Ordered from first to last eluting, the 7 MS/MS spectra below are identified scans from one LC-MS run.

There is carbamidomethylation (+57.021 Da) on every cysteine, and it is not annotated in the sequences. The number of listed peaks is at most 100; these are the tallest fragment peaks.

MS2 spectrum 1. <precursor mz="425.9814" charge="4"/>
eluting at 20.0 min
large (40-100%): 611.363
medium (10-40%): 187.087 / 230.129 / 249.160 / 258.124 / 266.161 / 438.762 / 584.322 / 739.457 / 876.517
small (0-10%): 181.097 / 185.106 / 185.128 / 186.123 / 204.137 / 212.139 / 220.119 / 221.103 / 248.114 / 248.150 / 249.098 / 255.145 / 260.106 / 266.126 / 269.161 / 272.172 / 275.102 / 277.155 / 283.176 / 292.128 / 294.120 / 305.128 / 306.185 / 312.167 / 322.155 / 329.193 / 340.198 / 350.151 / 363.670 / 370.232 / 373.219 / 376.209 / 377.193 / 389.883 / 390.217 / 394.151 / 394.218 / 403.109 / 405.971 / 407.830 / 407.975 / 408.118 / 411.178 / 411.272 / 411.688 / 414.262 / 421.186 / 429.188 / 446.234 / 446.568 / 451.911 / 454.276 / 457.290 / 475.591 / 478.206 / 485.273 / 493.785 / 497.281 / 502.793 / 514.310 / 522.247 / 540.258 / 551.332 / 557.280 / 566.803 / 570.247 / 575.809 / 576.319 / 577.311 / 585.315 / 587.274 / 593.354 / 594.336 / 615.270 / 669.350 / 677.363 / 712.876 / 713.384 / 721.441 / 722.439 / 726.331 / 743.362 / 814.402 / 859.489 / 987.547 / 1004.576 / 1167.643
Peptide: YIAWYQHKPGKGPR
Confidence: near certain, 99%
Monoisotopic mass: 1699.8947 Da
Mass error: +1.1 ppm
Matched intensity: 71%
Cleavages seen: 11 of 13
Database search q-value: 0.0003
Measured neutral mass: 1699.896 Da
Interpreted peaks:
611.363	y6
249.160	a2
739.457	y7
876.517	y8
266.161	internal HK
230.129	internal AW-CO
584.322	y10^2+
258.124	internal AW
438.762	y8^2+
329.193	y3
514.310	y5
429.188	internal YQH
594.336	y6-NH3
306.185	y6^2+
322.155	internal WY-CO
713.384	y12^2+ isotope
557.280	internal YQHK
677.363	y11^2+
283.176	internal KPG
370.232	y7^2+
1004.576	y9
457.290	y4
292.128	internal YQ
712.876	y12^2+
277.155	b2
350.151	internal WY
272.172	y2
312.167	y3-NH3
186.123	internal GK
340.198	internal PGKG
451.911	y11^3+
502.793	y9^2+
394.218	internal QHK
475.591	y12^3+
185.128	internal IA
389.883	y10^3+
497.281	y5-NH3
575.809	y10-NH3^2+
266.126	internal QH
478.206	internal WYQ
987.547	y9-NH3
1167.643	y10
255.145	y2-NH3
421.186	internal AWY
859.489	y8-NH3
615.270	internal WYQH
411.272	internal KPGK

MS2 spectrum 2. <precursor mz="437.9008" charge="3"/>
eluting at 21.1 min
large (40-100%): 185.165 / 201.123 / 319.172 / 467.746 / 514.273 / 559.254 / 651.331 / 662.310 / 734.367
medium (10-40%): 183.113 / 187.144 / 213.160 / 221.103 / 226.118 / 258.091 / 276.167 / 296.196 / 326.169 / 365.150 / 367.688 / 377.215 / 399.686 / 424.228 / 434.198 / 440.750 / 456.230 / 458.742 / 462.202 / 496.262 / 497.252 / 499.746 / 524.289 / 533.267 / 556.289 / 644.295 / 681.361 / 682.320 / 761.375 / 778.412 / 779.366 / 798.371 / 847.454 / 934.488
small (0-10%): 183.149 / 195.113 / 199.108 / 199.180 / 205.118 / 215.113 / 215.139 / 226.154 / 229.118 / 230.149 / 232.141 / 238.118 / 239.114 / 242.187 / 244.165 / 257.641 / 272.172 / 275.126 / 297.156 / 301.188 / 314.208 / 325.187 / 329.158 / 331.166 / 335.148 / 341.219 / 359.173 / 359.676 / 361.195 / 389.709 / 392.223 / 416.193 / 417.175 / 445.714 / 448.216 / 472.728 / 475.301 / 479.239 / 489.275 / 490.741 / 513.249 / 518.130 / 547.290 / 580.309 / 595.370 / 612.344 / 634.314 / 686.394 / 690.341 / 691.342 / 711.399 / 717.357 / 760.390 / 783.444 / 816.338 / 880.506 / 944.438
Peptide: SLLSLM(+15.99)HHTTR
Confidence: near certain, 99%
Monoisotopic mass: 1310.6765 Da
Mass error: +3.1 ppm
Matched intensity: 42%
Cleavages seen: 8 of 10
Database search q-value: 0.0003
Measured neutral mass: 1310.681 Da
Interpreted peaks:
514.273	y4
651.331	y5
201.123	b2
734.367	y6-CH4SO
467.746	y8-CH4SO^2+
377.215	y3
326.169	y5^2+
367.688	y6-CH4SO^2+
524.289	y9-CH4SO^2+
499.746	y8^2+
424.228	y7-CH4SO^2+
276.167	y2
847.454	y7-CH4SO
296.196	b3-H2O
399.686	y6^2+
934.488	y8-CH4SO
798.371	y6
497.252	y4-NH3
556.289	y9^2+
183.113	b2-H2O
496.262	y4-H2O
456.230	y7^2+
257.641	y4^2+
314.208	b3
490.741	y8-H2O^2+
Likely also present: LVEVDSGR, 2+, precursor 437.74. Ions: b2 213.160, y2 232.141, y3 319.172, y4 434.198, y5 533.267, y6 662.310, y7 761.375

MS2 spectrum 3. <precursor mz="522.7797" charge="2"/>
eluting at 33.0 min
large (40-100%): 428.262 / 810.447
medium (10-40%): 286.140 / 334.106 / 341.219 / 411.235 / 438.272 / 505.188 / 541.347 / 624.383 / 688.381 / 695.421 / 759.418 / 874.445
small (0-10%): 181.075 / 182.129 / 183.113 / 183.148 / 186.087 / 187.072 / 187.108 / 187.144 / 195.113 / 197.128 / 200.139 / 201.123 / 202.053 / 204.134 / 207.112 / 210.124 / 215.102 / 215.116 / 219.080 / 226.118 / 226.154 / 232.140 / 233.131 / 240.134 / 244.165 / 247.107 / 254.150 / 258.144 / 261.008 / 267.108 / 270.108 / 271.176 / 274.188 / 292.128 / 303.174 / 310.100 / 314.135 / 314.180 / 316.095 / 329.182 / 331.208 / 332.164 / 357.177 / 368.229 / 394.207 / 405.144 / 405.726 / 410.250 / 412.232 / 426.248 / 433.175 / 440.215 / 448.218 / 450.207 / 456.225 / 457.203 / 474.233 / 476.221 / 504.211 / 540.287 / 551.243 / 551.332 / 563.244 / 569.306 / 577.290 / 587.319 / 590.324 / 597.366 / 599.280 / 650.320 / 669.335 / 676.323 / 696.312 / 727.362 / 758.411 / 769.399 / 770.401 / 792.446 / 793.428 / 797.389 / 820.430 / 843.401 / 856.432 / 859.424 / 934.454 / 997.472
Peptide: AVDAM(+15.99)IPVGR
Confidence: near certain, 99%
Monoisotopic mass: 1043.5434 Da
Mass error: +1.4 ppm
Matched intensity: 60%
Cleavages seen: 7 of 9
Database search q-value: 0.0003
Measured neutral mass: 1043.545 Da
Interpreted peaks:
428.262	y4
810.447	y8-CH4SO
695.421	y7-CH4SO
541.347	y5
874.445	y8
286.140	b3
624.383	y6-CH4SO
334.106	internal DAM(+15.99)
411.235	y4-NH3
759.418	y7
688.381	y6
232.140	y2
357.177	b4
410.250	y4-H2O
271.176	y5^2+
331.208	y3
504.211	b5
314.180	y3-NH3
433.175	internal VDAM(+15.99)
440.215	b5-CH4SO
254.150	internal PVG
856.432	y8-H2O
329.182	a4
332.164	internal AM(+15.99)I
599.280	b6-H2O
476.221	a5
215.116	y2-NH3
258.144	a3

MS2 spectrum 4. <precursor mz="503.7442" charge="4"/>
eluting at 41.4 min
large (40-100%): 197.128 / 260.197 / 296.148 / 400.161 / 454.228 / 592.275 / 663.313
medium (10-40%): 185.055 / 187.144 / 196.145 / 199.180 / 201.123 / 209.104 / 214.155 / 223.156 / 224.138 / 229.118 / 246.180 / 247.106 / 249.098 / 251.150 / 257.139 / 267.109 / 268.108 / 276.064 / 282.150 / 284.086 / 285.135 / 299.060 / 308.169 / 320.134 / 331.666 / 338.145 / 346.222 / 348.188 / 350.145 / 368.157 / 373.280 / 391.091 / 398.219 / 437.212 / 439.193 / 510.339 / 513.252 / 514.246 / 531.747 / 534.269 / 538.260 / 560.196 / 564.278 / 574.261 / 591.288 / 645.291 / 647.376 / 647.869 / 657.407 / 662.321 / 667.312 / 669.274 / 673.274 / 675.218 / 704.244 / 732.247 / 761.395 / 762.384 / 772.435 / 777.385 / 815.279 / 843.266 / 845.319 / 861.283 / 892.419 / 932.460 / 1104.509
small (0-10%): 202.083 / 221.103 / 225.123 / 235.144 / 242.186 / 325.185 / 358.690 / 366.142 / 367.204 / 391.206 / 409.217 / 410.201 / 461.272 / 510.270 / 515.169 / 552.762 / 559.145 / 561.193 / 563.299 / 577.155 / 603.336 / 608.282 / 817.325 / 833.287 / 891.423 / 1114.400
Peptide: QLTEHAVEGDCDFHILK
Confidence: near certain, 99%
Monoisotopic mass: 2010.9469 Da
Mass error: +0.4 ppm
Matched intensity: 47%
Cleavages seen: 8 of 16
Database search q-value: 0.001
Measured neutral mass: 2010.948 Da
Interpreted peaks:
296.148	b5-H2O^2+
592.275	b5-NH3
260.197	y2
400.161	internal DFH
454.228	b4-H2O
663.313	b6-NH3
398.219	internal FHI
331.666	b6-H2O^2+
510.339	y4
368.157	internal TEH
373.280	y3
591.288	b5-H2O
439.193	internal TEHA
657.407	y5
662.321	b6-H2O
772.435	y6
214.155	a2
187.144	y3^2+
224.138	b2-H2O
437.212	internal EHAV
669.274	b12-H2O^2+
762.384	b7-NH3
932.460	y7
1104.509	y9
338.145	internal EHA
531.747	b10-H2O^2+
320.134	internal EHA-H2O
308.169	internal HAV
514.246	y13^3+
350.145	internal TEH-H2O
391.091	internal DCD
761.395	b7-H2O
325.185	b3-H2O
891.423	b8-NH3
552.762	y9^2+
608.282	y10-H2O^2+
242.186	y2-H2O
225.123	b2-NH3

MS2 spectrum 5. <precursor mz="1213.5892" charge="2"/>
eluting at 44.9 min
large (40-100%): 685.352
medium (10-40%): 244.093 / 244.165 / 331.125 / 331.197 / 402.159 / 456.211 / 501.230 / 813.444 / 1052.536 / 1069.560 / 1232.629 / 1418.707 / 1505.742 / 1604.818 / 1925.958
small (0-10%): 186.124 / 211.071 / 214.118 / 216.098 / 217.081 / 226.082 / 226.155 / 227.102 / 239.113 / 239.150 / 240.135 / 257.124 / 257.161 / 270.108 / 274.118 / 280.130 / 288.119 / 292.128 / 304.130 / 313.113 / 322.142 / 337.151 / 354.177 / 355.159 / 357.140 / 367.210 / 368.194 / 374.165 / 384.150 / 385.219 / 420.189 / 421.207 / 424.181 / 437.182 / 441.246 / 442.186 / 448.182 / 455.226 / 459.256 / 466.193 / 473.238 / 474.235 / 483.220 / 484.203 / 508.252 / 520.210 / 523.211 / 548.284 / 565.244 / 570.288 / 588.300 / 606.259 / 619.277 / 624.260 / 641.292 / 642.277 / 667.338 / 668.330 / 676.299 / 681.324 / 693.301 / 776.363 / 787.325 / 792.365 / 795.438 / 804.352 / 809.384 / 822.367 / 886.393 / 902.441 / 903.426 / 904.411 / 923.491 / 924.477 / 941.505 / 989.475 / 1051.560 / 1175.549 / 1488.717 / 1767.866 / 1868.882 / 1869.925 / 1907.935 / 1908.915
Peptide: ASENVGTYVSWYQQKPEQSPK
Confidence: near certain, 99%
Monoisotopic mass: 2425.1550 Da
Mass error: +3.6 ppm
Matched intensity: 80%
Cleavages seen: 16 of 20
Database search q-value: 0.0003
Measured neutral mass: 2425.164 Da
Interpreted peaks:
685.352	y6
1505.742	y12
813.444	y7
1232.629	y10
1925.958	y16
402.159	b4
1604.818	y13
244.165	y2
501.230	b5
1418.707	y11
331.197	y3
331.125	internal SEN
1069.560	y9
1052.536	y9-NH3
244.093	internal EN
941.505	y8
924.477	y8-NH3
1767.866	y14
270.108	b3-H2O
355.159	internal PEQ
459.256	y4
473.238	a5
804.352	b8-H2O
214.118	internal NV
274.118	internal SW
292.128	internal YQ
667.338	y6-H2O
484.203	b5-NH3
642.277	b7-NH3
822.367	b8
420.189	internal YQQ
226.082	internal EN-H2O
257.161	internal QK
304.130	internal GTY-H2O
923.491	y8-H2O
441.246	y4-H2O
186.124	internal NV-CO
570.288	y5-H2O
217.081	internal SE
257.124	internal QQ
226.155	y2-H2O
437.182	internal SWY
904.411	b9-NH3
641.292	b7-H2O
288.119	b3
227.102	internal PE
1488.717	y12-NH3
565.244	internal SWYQ
313.113	internal SEN-H2O
795.438	y7-H2O
384.150	b4-H2O
1907.935	y16-H2O
322.142	internal GTY
385.219	internal QQK
1051.560	y9-H2O
216.098	internal QS
337.151	internal PEQ-H2O
903.426	b9-H2O
588.300	y5
374.165	a4
548.284	internal YQQK
483.220	b5-H2O
1908.915	y16-NH3
668.330	y6-NH3
421.207	internal VGTY

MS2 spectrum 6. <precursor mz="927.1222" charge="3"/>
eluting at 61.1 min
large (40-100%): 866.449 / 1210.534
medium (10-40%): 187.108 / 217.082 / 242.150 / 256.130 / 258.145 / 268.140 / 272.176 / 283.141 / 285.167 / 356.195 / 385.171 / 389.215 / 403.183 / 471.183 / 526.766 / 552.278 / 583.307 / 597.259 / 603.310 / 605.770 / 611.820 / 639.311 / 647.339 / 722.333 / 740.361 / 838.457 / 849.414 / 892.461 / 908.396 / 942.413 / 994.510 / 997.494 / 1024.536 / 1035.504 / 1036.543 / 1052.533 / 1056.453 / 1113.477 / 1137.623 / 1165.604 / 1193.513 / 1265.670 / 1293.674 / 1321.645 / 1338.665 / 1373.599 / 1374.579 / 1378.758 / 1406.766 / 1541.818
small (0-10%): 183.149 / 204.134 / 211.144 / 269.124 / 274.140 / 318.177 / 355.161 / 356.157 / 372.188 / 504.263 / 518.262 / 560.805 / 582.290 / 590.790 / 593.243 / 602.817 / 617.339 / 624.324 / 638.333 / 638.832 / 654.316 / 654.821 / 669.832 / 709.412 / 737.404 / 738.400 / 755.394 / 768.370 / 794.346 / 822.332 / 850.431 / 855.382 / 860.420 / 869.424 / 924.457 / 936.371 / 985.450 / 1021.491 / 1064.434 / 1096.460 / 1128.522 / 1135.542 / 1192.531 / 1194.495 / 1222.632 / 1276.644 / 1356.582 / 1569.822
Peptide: QRPGQGLEWIGAIYPGNSDTSYNQK
Confidence: near certain, 99%
Monoisotopic mass: 2778.3362 Da
Mass error: +3.1 ppm
Matched intensity: 67%
Cleavages seen: 18 of 24
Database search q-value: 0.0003
Measured neutral mass: 2778.345 Da
Interpreted peaks:
1210.534	y11
866.449	b8
1293.674	b12
1052.533	b9
1378.758	a13
740.361	y6
611.820	b11^2+
1113.477	y10
1265.670	a12
526.766	b9^2+
1193.513	y11-NH3
1373.599	y12
1541.818	a14
605.770	y11^2+
639.311	y5
647.339	b12^2+
471.183	internal PGNSD
217.082	internal DT
285.167	b2
849.414	b8-NH3
389.215	y3
268.140	b2-NH3
1406.766	b13
942.413	y8
283.141	internal PGQ
552.278	y4
838.457	a8
1024.536	a9
603.310	b11-NH3^2+
1035.504	b9-NH3
356.195	internal GQGL
1056.453	y9
583.307	b10^2+
242.150	internal IGA
258.145	y2-NH3
1165.604	b10
597.259	y11-NH3^2+
1137.623	a10
582.290	internal PGQGLE
855.382	y7
1569.822	b14
1222.632	b11
372.188	y3-NH3
518.262	b9-NH3^2+
737.404	b7
1276.644	b12-NH3
1192.531	y11-H2O
1096.460	y10-NH3
624.324	b6
1356.582	y12-NH3
638.832	b12-NH3^2+
602.817	b11-H2O^2+
269.124	internal PGN
638.333	b12-H2O^2+
356.157	internal PGNS
709.412	a7
Likely also present: SVSELPIMHQDWLNGK, 2+, precursor 927.47. Ions: b2 187.108, y2 204.134, b3 274.140, y3 318.177, b4 403.183, y5 617.339, b9 994.510, y9 1128.522, y11 1338.665

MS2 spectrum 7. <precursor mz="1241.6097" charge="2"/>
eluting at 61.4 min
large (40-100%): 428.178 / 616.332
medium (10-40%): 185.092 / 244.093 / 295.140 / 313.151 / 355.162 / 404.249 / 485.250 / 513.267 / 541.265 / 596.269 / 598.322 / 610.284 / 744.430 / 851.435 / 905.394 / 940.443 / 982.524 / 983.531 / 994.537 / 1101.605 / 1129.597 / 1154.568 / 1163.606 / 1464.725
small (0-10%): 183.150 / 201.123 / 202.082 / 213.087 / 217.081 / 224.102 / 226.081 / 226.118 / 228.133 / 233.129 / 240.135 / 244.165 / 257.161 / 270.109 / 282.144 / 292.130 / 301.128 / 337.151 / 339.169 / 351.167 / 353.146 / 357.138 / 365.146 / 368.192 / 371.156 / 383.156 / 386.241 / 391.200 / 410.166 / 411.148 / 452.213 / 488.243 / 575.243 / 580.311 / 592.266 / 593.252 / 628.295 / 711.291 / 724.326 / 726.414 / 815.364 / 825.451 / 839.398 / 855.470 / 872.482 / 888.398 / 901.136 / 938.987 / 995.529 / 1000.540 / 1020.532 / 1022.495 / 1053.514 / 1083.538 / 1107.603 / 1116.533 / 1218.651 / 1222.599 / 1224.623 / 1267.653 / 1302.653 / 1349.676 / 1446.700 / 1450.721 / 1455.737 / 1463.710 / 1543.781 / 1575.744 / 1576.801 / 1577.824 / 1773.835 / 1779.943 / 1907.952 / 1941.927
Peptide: ASQDINNYLNWYQQKPDGTVK
Confidence: very likely, 90%
Monoisotopic mass: 2481.1925 Da
Mass error: +5.0 ppm
Matched intensity: 26%
Cleavages seen: 9 of 20
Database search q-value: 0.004
Measured neutral mass: 2481.205 Da
Interpreted peaks:
616.332	y6
744.430	y7
404.249	y4
1464.725	y12 isotope
1163.606	y10
983.531	y9-NH3
982.524	y9-H2O
598.322	y6-H2O
1463.710	y12
1576.801	y13
391.200	internal NYL
855.470	y8-NH3
1349.676	y11
1000.540	y9
270.109	b3-NH3
726.414	y7-H2O
1446.700	y12-NH3
872.482	y8
386.241	y4-H2O
371.156	internal PDGT
888.398	b8-H2O

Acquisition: The peptides come from proteins digested with trypsin. Instrument: Q Exactive (fragmentation by HCD).